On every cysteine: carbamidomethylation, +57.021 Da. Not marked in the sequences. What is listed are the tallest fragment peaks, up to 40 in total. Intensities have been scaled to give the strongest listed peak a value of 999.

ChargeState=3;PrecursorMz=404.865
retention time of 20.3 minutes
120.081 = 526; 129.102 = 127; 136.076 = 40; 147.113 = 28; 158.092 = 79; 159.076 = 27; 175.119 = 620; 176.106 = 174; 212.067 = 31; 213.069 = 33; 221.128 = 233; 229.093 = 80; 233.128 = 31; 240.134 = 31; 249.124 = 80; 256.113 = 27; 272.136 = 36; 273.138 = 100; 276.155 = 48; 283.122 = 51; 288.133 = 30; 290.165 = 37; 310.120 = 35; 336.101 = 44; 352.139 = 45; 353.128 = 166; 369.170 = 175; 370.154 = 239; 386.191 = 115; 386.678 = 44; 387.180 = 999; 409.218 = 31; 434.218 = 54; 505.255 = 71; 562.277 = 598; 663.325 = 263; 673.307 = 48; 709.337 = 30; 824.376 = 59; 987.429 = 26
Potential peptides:
1. KPYN[Deamidated]YHAYR (very strong, 99%)
PTMs: deamidation on N4 | Calculated mass: 1211.5724 Da | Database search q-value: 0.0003 | Measured neutral mass: 1211.573 Da
Marked peaks: 136.076 (imm Y), 158.092 (y1-NH3+), 175.119 (y1+), 409.218 (y3+), 709.337 (y5+), 824.376 (y6+), 987.429 (y7+)

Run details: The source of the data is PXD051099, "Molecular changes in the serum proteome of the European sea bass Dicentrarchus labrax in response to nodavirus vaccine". Sample species: Dicentrarchus labrax. Recorded for this sample: material: blood serum. Digestion: trypsin. Instrument = Orbitrap Exploris 480.